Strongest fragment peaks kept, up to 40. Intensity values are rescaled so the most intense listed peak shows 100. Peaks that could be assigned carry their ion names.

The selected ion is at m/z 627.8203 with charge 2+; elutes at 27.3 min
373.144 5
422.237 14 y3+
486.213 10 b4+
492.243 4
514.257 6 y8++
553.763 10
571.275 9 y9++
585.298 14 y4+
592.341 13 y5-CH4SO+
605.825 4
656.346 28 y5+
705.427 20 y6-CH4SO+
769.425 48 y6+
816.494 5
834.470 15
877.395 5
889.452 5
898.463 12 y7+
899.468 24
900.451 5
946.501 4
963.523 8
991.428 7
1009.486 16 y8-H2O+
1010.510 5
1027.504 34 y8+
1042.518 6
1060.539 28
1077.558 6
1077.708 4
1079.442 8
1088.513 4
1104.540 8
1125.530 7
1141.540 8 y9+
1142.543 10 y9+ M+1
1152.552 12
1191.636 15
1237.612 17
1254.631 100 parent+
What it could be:
  LNEELAYM[Oxidation]KK	99%
PTMs: oxidation on M8
Mass error: -5.2 ppm
Intensity explained: 60%
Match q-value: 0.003
Precursor neutral mass: 1253.626 Da

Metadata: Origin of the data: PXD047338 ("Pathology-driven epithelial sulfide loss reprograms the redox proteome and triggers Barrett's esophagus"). The specimen is from Homo sapiens. Conditions of this sample: material: esophageal biopsy. Protease: trypsin. For these measurements the instrument was timsTOF Pro 2.